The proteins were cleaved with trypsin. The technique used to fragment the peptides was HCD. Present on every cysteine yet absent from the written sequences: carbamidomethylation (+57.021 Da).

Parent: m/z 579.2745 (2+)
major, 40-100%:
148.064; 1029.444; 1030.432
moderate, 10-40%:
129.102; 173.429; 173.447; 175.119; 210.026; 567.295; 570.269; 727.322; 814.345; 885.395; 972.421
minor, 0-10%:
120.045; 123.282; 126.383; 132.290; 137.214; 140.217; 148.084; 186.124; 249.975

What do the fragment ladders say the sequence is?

Charge 2+ and m/z 579.2745 put the neutral mass of the precursor at 1156.534 Da.

The y-ion series, read from the C-terminus, with a start of 19.018 (water plus a proton):
y1 175.119: +156.101 = R
y? 567.295: +392.176 = a stretch of undetermined residues
y? 727.322: +160.027 = C(+57.02)
y? 814.345: +87.023 = S
y? 885.395: +71.050 = A
y? 972.421: +87.026 = S
y? 1029.444: +57.023 = G
Beyond the last y ion, up to the whole peptide (MH+): 128.10 = K

The steps fix KGSASC<gap 392.176>R, where a mass stands for residues that they leave open.

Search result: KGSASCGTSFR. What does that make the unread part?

GTSF accounts for the 392.176 gap (calc. 392.170).
Whole peptide: calculated 1156.530 Da, measured 1156.534.

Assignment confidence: almost certain, 99%
Peak identities:
1029.444,y10
814.345,y7
972.421,y9
727.322,y6
885.395,y8
175.119,y1
567.295,y5
570.269,parent-H2O++
186.124,b2